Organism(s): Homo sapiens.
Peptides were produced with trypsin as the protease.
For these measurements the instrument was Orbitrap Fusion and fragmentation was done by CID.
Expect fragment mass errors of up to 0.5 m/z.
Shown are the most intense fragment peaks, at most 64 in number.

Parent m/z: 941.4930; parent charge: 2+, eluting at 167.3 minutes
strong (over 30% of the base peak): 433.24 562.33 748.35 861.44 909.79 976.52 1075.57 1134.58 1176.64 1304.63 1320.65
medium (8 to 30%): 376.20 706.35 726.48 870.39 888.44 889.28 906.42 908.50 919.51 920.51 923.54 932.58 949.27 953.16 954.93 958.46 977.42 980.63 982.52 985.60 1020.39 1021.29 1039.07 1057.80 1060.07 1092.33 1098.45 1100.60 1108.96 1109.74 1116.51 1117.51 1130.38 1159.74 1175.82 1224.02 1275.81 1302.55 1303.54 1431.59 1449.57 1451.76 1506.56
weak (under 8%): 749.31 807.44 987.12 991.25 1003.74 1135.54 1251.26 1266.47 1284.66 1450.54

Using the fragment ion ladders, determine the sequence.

Precursor at m/z 941.4930 and 2+, hence neutral mass 1880.971 Da.

We read the y series from the C-terminus, starting from water plus a proton (19.018):
y1 376.20: +357.18 = K(+229.16)
y2 433.24: +57.04 = G
y3 562.33: +129.09 = E
y4 748.35: +186.02 = W
y5 861.44: +113.09 = L/I
y6 976.52: +115.08 = D
y7 1075.57: +99.05 = V
y8 1176.64: +101.07 = T
y9 1304.63: +127.99 = Q
y10 1451.76: +147.13 = F
From the last y ion to the intact peptide (MH+): 430.22 = a stretch that the mass alone does not identify

b ladder, starting at 1.007 for a proton, read from the N-terminus:
b 706.35: +705.34 = a stretch that the mass alone does not identify
b 807.44: +101.09 = T
b 906.42: +98.98 = V
b 1134.58: +228.16 = a mass that would fit D + L/I, or E + V, or M + P, or N + N
b 1320.65: +186.07 = W
b 1449.57: +128.92 = E
b 1506.56: +56.99 = G
From the final b ion to the whole peptide (MH+ minus water): 357.41 = K(+229.16)

The steps fix <gap 430.22>FQTVDLWEGK(tmt), where a mass stands for residues that they leave open. Mass does not tell L from I, so L stands for either.

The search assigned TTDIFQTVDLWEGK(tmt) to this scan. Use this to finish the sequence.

430.22 = TTDI (calculated 430.206)
The whole peptide comes to 1880.972 Da, against 1880.971 measured.

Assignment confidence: very strong
Assigned peaks:
ion	m/z
y(6)	976.52
y(4)	748.35
y(3)	562.33
y(2)	433.24
y(8)	1176.64
b(11)	1320.65
y(7)	1075.57
y(9)	1304.63
b(10)	1134.58
y(5)	861.44
b(8)	906.42
prec-18(2+)	932.58
b(11)-18	1302.55
b(10)-18	1116.51
b(8)-18	888.44
y(10)	1451.76
b(12)	1449.57
y(6)+i	977.42
y(1)	376.20
b(12)-18	1431.59
b(8)-18+i	889.28
y(10)(2+)	726.48
b(13)	1506.56
b(6)	706.35
y(6)-18	958.46
y(4)+i	749.31
b(12)+i	1450.54
b(10)+i	1135.54
b(7)	807.44